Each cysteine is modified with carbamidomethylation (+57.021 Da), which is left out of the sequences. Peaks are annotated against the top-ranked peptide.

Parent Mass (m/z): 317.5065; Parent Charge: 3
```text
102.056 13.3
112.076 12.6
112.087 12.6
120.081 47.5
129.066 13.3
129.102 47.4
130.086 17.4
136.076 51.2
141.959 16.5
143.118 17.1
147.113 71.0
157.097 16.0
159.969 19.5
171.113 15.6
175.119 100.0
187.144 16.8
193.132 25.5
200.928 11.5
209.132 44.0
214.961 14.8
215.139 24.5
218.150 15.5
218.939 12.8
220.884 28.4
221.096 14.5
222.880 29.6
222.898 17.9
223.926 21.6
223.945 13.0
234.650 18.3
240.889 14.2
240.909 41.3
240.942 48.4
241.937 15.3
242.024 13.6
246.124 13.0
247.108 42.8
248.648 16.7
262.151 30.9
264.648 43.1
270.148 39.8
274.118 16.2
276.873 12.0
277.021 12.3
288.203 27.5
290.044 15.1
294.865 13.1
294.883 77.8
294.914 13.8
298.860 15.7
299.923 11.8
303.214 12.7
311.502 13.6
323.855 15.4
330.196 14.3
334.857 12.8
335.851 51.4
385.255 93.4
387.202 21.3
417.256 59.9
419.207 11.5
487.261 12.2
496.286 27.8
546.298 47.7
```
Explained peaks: y1 +R (175.119) | y2 +K (303.214) | y4 +GG (417.256) | y4++ (209.132) | y5 +E (546.298) | y6++ +L (330.196) | y5-H2O++ (264.648) | b2-H2O (274.118) | b3-H2O (387.202) | p-H2O+++ (311.502) | immonium E (102.056) | immonium R-NH3 (112.087) | immonium Y (136.076)
Peptide matches:
1) QYLEGGKR - 99%
Elemental formula: C41H67N13O13 | Precursor error: -0.5 ppm | Matched intensity: 26% | Neutral mass: 949.498 Da | Specificity: one end was not made by the enzyme

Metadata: The enzyme used for digestion was trypsin. Instrument | Q Exactive HF.